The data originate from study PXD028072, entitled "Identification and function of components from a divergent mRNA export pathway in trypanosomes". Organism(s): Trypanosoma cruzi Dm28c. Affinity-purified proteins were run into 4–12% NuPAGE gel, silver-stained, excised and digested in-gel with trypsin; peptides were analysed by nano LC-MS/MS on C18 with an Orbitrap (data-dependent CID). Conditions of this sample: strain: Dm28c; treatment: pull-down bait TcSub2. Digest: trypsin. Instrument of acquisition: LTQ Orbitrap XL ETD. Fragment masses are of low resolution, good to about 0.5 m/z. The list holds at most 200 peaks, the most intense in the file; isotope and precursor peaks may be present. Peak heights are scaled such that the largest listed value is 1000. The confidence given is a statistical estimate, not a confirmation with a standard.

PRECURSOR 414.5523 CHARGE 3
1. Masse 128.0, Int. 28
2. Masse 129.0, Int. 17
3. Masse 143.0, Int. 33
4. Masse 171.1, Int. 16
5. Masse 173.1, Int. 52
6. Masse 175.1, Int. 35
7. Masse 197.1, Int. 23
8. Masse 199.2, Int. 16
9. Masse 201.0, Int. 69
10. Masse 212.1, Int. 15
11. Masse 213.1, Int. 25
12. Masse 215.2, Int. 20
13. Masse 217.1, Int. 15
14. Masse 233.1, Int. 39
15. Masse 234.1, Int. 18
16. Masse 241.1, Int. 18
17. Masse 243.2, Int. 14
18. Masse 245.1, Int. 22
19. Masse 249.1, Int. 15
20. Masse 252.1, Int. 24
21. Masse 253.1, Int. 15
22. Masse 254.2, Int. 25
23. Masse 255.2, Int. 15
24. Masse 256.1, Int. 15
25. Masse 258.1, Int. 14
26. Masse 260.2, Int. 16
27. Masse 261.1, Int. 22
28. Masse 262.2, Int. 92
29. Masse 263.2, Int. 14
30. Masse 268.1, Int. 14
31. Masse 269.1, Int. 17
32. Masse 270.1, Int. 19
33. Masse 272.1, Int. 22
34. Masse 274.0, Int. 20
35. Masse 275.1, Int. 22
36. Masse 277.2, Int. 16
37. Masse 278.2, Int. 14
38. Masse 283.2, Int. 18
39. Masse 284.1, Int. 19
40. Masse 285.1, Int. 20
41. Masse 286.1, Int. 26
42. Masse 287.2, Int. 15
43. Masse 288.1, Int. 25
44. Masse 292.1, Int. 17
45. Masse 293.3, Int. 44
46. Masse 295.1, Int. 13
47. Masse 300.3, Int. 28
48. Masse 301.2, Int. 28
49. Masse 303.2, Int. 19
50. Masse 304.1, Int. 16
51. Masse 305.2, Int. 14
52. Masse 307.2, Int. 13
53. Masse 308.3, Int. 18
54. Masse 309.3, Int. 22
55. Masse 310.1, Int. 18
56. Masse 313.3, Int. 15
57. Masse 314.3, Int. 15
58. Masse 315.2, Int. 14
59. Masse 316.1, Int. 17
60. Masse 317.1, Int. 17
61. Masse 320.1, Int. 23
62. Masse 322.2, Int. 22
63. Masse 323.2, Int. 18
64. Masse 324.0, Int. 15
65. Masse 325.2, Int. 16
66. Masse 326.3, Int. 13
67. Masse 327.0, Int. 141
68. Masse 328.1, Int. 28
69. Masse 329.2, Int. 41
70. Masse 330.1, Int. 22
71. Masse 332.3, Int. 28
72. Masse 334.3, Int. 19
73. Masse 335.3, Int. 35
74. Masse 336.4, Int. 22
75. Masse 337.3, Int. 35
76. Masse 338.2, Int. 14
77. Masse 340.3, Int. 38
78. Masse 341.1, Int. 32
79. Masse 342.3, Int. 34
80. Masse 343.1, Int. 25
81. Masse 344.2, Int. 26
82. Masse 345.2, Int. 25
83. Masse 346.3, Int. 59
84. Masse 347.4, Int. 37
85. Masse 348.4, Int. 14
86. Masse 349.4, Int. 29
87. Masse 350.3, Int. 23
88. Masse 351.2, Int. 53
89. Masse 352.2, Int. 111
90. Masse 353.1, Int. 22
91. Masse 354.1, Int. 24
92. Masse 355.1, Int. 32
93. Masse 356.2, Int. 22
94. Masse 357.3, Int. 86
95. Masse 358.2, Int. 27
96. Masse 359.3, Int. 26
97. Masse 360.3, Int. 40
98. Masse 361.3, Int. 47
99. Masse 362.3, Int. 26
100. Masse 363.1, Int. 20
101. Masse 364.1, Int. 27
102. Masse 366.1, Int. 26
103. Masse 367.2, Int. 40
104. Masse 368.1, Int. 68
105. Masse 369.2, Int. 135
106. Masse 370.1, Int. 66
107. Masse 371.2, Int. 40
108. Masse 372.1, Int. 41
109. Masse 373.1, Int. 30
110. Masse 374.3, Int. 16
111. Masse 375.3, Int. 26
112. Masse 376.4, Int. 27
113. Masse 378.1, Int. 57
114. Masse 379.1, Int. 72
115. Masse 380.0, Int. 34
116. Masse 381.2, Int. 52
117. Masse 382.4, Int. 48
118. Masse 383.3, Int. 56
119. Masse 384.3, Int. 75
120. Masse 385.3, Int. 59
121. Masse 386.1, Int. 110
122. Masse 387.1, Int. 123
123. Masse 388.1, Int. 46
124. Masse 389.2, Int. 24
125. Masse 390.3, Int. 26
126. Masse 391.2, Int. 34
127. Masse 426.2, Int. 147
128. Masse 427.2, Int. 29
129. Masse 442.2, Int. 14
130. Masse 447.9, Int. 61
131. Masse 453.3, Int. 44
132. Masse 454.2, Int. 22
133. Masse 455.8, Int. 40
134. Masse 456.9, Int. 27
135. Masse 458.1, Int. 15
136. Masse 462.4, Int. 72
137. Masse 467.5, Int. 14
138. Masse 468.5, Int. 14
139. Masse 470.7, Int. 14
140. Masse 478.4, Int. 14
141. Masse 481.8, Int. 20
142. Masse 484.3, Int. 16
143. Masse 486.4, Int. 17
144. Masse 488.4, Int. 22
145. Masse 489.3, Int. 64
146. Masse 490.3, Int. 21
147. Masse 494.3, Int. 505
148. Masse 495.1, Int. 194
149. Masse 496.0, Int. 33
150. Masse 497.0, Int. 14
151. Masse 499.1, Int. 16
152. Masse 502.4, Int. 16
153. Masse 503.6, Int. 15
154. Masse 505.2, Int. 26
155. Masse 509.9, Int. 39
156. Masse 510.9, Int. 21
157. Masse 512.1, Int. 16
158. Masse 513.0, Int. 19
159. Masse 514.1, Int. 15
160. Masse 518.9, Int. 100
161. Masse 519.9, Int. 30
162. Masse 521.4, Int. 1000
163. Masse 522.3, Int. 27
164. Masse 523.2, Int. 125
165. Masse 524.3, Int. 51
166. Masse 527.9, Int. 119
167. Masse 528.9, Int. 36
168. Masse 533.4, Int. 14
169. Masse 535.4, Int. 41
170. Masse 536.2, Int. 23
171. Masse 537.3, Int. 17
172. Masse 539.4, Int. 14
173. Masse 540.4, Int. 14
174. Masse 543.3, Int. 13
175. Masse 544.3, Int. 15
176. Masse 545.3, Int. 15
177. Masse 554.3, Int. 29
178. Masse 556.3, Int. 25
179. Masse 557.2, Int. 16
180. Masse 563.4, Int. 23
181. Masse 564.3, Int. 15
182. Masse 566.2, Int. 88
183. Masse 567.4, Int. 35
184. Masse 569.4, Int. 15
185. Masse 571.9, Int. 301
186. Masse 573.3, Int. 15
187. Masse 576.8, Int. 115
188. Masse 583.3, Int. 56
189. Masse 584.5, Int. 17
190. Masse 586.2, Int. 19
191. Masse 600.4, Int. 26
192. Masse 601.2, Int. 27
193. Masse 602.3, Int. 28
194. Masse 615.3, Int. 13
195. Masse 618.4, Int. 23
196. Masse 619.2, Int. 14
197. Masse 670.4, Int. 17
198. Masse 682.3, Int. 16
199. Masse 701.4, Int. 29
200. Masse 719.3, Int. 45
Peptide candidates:
1. VTFSHFPPGPR | 0.99
Molecular formula: C59H84N16O14
Monoisotopic mass: 1240.6353 Da
Mass error: -0.2 ppm
Bonds covered: 6 of 10
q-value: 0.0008
Protein match: RRM domain-containing protein (TCDM_04393, V5BL51)
Position in protein: 454-464
Measured neutral mass: 1240.635 Da
Labelled peaks: b2+ = 201.0; y5++ = 262.2; y2+ = 272.1; y3+ = 329.2; y4+ = 426.2; y4+ M+1 = 427.2; y9++ = 521.4; y5+ = 523.2; y5+ M+1 = 524.3; y10++ = 571.9; b6+ = 719.3